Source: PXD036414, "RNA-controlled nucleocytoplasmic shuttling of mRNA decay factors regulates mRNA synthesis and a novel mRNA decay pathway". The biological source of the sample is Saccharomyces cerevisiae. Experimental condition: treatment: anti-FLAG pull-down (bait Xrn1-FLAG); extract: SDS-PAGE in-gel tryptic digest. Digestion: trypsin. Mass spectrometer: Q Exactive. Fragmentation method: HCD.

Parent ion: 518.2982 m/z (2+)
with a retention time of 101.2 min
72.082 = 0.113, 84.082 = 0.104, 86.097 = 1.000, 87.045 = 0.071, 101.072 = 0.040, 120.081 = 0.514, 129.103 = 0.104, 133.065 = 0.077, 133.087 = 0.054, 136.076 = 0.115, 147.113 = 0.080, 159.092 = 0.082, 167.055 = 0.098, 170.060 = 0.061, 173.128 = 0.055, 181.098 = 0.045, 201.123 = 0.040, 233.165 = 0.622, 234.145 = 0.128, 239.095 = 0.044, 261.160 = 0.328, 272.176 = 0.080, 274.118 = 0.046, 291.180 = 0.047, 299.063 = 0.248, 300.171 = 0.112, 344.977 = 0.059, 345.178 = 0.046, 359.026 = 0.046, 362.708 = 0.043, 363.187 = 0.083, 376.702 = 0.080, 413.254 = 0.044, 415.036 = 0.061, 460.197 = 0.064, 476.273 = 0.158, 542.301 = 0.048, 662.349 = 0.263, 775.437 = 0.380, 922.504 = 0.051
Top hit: LFIWIESK (99%)
Elemental formula: C52H78N10O12; Monoisotopic mass: 1034.5801 Da; Mass error: +1.7 ppm; Backbone bonds with an ion: 7 of 7; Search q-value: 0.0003; Order not shown by the fragments: none
Fragment matches:
147.113: y1
234.145: y2
363.187: y3
476.273: y4
662.349: y5
775.437: y6
922.504: y7
261.160: b2
129.103: y1-H2O
345.178: y3-H2O
233.165: a2
272.176: internal-IW-CO
300.171: internal-IW
413.254: internal-IWI
542.301: internal-IWIE
84.082: imm(K-NH3)
86.097: imm(L/I)
120.081: imm(F)
159.092: imm(W)